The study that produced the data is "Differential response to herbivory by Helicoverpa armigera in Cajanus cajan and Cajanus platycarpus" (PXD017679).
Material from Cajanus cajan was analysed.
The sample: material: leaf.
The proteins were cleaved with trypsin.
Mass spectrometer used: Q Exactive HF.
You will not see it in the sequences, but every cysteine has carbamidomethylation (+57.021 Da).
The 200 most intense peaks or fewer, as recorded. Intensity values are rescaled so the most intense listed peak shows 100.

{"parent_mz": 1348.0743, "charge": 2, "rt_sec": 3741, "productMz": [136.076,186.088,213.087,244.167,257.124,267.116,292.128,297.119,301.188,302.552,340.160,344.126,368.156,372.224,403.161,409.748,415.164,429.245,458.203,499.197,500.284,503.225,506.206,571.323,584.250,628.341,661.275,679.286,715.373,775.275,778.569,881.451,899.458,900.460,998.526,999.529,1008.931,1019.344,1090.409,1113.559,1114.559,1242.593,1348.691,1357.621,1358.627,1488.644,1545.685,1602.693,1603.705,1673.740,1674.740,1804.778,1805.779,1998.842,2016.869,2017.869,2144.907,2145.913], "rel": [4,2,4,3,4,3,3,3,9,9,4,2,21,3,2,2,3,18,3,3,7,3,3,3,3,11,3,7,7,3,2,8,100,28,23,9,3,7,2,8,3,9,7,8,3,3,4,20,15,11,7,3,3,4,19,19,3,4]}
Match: no confident match
Observed mass: 2694.134 Da